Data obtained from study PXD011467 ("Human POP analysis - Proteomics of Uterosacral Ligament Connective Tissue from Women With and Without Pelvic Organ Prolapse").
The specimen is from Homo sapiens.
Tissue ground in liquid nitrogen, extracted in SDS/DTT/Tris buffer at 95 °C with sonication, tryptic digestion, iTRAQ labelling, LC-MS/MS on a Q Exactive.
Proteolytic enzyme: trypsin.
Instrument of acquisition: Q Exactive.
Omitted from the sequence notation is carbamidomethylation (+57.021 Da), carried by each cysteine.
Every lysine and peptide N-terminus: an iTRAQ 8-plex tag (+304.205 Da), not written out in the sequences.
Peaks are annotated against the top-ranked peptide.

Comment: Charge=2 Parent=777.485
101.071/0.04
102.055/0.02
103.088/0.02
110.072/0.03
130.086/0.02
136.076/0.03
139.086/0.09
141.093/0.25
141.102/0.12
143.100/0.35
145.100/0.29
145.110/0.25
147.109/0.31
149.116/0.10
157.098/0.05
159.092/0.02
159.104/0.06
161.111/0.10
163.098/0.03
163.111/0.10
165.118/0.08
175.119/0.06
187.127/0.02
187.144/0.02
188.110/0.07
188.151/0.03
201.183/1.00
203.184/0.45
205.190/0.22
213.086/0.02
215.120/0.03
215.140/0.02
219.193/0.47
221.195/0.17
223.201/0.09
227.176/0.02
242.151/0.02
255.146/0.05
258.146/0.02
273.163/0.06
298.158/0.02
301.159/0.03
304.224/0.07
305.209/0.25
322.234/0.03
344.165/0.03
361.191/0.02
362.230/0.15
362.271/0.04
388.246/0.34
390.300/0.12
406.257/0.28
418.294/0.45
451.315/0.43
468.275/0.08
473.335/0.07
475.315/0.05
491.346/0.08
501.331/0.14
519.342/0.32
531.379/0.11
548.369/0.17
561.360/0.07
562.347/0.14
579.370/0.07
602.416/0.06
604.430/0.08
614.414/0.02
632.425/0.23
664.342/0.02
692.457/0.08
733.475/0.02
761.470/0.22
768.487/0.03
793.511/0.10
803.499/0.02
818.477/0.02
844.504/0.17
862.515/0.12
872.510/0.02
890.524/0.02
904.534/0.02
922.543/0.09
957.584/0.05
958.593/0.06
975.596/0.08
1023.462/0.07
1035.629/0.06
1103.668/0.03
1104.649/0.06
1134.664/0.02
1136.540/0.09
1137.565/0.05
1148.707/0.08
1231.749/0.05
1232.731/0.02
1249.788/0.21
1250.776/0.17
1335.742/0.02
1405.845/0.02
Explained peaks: 451.315 is y1 +K, 579.370 is y2 +Q, 692.457 is y3 +L, 793.511 is y4 +T, 922.543 is y5 +E, 1035.629 is y6 +L, 1148.707 is y7 +L, 406.257 is b1 +T, 519.342 is b2 +L, 632.425 is b3 +L, 761.470 is b4 +E, 862.515 is b5 +T, 975.596 is b6 +L, 1103.668 is b7 +Q, 561.360 is y2-H2O, 562.347 is y2-NH3, 388.246 is y4-H2O++, 904.534 is y5-H2O, 501.331 is b2-H2O, 614.414 is b3-H2O, 844.504 is b5-H2O, 957.584 is b6-H2O, 491.346 is a2, 604.430 is a3, 733.475 is a4, 768.487 is precursor-H2O++, 101.071 is imm(Q), 102.055 is imm(E), 305.209 is whole tag, 958.593 is b6-H2O isotope
Assignment: TLLETLQK
Certainty: secure, 99%
PTMs: only the fixed ones; Chemical formula: C56[13C]14H124N16[15N]2O20; Calculated mass: 1552.9650 Da; Explained intensity: 33%; Protein match: Prenylcysteine oxidase 1 (PCYOX1, Q9UHG3); Residues: 198-205; Measured neutral mass: 1552.955 Da